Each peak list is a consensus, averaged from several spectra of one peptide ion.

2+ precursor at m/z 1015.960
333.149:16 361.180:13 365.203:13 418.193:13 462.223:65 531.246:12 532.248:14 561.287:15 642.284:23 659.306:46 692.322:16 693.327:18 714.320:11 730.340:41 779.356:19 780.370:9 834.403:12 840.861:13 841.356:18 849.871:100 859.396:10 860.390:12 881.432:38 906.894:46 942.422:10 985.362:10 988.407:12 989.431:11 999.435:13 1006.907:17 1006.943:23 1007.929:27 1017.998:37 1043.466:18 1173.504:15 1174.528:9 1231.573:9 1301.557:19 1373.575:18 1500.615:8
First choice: AFNPTQAEETYSMVTAN[+0.9840]R 99%
Formula: C86H131N23O32S
Calculated monoisotopic mass: 2029.9051 Da
From protein: Photosystem II D2 protein (psbD, P48184)
Residues the ladder does not order: A1-F2, P4-T5, A16-R18
What each peak is: b3 333.149, y3 361.180, y4 462.223, b5 531.246, y5 561.287, b6-NH3 642.284, b6 659.306, y6 692.322, b7 730.340, y7 779.356, y7 13C 780.370, y15-H2O^2 840.861, b8-H2O 841.356, y15^2 849.871, b8 859.396, y16^2 906.894, y8 942.422, b9 988.407, p-H2O^2 1006.943, y9 1043.466, y11 1301.557, y13 1500.615

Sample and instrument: The sample is from Zea mays. Method used for fragmentation: CID.